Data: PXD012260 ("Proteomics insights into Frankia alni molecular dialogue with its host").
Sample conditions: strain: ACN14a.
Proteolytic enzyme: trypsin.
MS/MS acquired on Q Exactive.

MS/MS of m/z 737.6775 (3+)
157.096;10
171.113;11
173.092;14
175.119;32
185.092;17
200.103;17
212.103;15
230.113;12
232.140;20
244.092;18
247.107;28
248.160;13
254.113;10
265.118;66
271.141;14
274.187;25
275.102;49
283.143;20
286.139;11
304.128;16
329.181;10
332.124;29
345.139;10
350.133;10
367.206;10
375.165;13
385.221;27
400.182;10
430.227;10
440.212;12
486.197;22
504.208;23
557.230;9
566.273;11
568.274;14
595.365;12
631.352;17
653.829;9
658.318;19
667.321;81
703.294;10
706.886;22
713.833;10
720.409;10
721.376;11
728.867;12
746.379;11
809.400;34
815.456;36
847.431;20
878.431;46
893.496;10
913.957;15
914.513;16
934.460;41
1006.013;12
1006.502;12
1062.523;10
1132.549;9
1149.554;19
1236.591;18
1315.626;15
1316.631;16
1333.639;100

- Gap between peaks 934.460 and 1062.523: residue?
  It works out to 128.063, which fits glutamine (Q) (residue mass 128.059).

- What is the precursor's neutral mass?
  M = (m/z − 1.00728) × 3 = 2210.011 Da.

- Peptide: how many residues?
  It has 21 residues.

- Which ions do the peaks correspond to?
  * 248.160 = y2 +TK
* 385.221 = y3 +H
* 631.352 = y5 +FV
* 746.379 = y6 +D
* 847.431 = y7 +T
* 934.460 = y8 +S
* 1062.523 = y9 +Q
* 1149.554 = y10 +S
* 1236.591 = y11 +S
* 1333.639 = y12 +P
* 667.321 = y12^2
* 350.133 = b3 +EYG
* 367.206 = y3-18
* 566.273 = y10-18^2
* 1315.626 = y12-18
* 658.318 = y12-18^2
* 275.102 = b2-18
* 332.124 = b3-18
* 504.208 = b5-18
* 265.118 = a2
* 157.096 = int(PS-28)
* 171.113 = int(GL)
* 173.092 = int(AT)
* 185.092 = int(PS)
* 212.103 = int(GAT-18)
* 230.113 = int(GAT)
* 244.092 = int(ADG)
* 286.139 = int(DGL)
* 345.139 = int(TADG)
* 400.182 = int(PSSQ)
* 1316.631 = y12-18 iso1

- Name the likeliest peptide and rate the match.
  EYGATADGLPSSQSTDFVHTK
Probability: 99%

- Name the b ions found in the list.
  b3.